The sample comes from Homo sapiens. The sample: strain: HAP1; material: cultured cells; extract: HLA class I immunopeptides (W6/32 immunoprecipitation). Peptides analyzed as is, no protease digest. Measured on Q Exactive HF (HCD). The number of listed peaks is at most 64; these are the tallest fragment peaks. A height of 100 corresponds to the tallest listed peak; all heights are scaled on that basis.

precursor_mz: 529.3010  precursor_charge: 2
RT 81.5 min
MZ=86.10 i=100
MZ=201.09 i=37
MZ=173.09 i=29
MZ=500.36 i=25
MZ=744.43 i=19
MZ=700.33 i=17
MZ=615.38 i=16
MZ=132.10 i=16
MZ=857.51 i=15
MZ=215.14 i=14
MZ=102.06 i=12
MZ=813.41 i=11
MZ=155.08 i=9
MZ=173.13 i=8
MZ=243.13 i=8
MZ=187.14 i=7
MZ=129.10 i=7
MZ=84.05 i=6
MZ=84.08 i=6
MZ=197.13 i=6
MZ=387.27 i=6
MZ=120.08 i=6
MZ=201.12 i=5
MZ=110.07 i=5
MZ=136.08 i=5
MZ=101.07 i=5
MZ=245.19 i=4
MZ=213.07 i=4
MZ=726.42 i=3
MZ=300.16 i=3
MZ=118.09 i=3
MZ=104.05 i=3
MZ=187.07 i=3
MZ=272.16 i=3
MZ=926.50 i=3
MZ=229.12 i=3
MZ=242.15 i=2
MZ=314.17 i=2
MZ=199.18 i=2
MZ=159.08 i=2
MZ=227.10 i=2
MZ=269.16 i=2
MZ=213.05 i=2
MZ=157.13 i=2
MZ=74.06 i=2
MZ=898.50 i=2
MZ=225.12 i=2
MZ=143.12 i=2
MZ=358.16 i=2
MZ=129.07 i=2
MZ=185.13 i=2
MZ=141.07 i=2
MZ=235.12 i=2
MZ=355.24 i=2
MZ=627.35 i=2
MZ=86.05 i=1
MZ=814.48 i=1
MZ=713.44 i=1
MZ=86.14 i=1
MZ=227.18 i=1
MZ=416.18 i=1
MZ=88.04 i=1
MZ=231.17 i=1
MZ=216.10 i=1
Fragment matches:
132.10 y1
231.17 y2
387.27 y3
500.36 y4
615.38 y5
744.43 y6
857.51 y7
201.09 b2
314.17 b3
926.50 b8
726.42 y6-H2O
173.09 a2
898.50 a8
201.12 int(DI-CO)
215.14 int(EI-CO)
225.12 int(EI-H2O)
229.12 int(DI)
243.13 int(EI)
358.16 int(IED)
84.05 imm(E-H2O)
86.10 imm(L/I)
88.04 imm(D)
102.06 imm(E)
Top hit: AEIEDIRVL
Certainty: 0.99
Molecular formula: C46H80N12O16
Calculated mass: 1056.5815 Da
Precursor error: +5.6 ppm
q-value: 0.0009
Protein: Kinesin-like protein KIF20B (KIF20B, Q96Q89)
Taxon: Homo sapiens
Precursor neutral mass: 1056.587 Da
Stretches of unproven order: A1-E2